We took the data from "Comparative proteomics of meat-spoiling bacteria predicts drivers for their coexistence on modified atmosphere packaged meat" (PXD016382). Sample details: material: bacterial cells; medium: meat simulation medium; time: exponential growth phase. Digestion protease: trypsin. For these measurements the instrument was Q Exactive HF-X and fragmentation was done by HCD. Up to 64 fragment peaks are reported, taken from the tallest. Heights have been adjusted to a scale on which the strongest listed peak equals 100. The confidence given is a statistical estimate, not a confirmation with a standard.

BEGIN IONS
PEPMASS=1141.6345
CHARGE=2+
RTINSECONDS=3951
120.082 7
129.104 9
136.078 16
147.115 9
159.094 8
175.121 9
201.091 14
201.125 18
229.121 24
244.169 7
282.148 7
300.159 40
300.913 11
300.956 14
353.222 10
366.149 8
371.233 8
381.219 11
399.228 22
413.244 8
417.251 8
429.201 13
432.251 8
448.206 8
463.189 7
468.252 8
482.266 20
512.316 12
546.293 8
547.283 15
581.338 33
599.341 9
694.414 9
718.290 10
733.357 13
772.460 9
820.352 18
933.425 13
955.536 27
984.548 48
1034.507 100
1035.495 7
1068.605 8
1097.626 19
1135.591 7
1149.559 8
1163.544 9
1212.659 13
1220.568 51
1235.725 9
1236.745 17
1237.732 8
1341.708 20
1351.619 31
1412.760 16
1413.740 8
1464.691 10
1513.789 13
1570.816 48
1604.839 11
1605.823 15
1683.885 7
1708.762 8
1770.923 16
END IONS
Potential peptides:
* EVAVLSIGTAEDIPDLLEIER (90%)
Mass error: +21.5 ppm; Explained intensity: 45%; Cleavages seen: 16 of 20; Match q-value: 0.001; Protein match: Ribosomal protein S18-alanine N-acetyltransferase (rimI, A0AAW9K952); Taxon: Carnobacterium maltaromaticum; Observed mass: 2281.254 Da; Specificity: one end was not made by the enzyme; Residues the ladder does not order: E1-V2, P14-D15, I19-E20
Annotated peaks: 175.121: y1; 201.091: int. AE; 201.125: a2; 229.121: b2; 282.148: b3-H2O; 300.159: b3; 371.233: a4; 381.219: b4-H2O; 399.228: b4; 417.251: y3; 429.201: int. AEDI; 512.316: b5; 546.293: y4; 581.338: b6-H2O; 599.341: b6; 694.414: b7-H2O; 772.460: y6; 984.548: y8; 1097.626: y9; 1212.659: y10; 1341.708: y11; 1412.760: y12; 1513.789: y13; 1570.816: y14; 1683.885: y15; 1770.923: y16